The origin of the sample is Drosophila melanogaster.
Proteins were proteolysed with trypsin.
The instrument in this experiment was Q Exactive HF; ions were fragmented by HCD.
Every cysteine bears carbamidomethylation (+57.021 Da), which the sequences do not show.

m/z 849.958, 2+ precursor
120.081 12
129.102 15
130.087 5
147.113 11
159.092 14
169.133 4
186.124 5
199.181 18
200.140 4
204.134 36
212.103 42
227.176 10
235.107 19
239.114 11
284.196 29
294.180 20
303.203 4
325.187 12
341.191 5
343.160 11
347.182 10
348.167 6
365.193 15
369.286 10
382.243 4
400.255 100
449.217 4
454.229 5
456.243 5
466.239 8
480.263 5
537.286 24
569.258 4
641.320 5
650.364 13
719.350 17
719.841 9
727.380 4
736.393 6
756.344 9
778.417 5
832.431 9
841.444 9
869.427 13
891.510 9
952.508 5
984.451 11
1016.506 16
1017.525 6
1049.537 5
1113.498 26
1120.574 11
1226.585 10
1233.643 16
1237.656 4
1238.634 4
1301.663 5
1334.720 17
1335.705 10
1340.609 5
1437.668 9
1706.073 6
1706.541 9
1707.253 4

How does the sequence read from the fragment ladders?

The neutral mass calculated from the precursor m/z 849.958 and charge 2+ is 1697.901 Da.

y-ion series, C-terminus onward, starting at 19.018 (water plus a proton):
y1 147.113: +128.095 = K
y2 294.180: +147.067 = F
y3 480.263: +186.083 = W
y4 537.286: +57.023 = G
y5 650.364: +113.078 = L/I
y6 778.417: +128.053 = Q
y7 891.510: +113.093 = L/I
y9 1120.574: +229.064 = a gap that may be D + N (this step gives no order)
y10 1233.643: +113.069 = L/I
Delta (MH+ - last y): 465.27 = a gap, left open

Reading the b ions from the N-terminus, with a proton (1.007) as the start:
b? 365.193: +364.186 = a gap, left open
b? 466.239: +101.046 = T
b? 1049.537: +583.298 = a gap, left open

From these steps alone: [gap 364.186]TL[gap 229.064]LQLGWFK. L = Leu or Ile.

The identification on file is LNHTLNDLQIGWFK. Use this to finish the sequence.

364.186 Da is LNH, whose residues add up to 364.186.
229.064 Da is ND, whose residues add up to 229.070.
The whole peptide comes to 1697.889 Da, against 1697.901 measured.

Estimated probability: 90%
Fragment assignments: 120.081 (F immonium), 129.102 (y1-H2O), 130.087 (y1-NH3), 147.113 (y1), 159.092 (W immonium), 200.140 (a2), 294.180 (y2), 343.160 (int(LND)), 347.182 (b3-H2O), 348.167 (b3-NH3), 365.193 (b3), 449.217 (b4-NH3), 456.243 (int(LNDL)), 466.239 (b4), 480.263 (y3), 537.286 (y4), 650.364 (y5), 727.380 (y12-H2O++), 736.393 (y12++), 778.417 (y6), 841.444 (parent-NH3++), 891.510 (y7), 1049.537 (b9), 1120.574 (y9), 1233.643 (y10), 1334.720 (y11)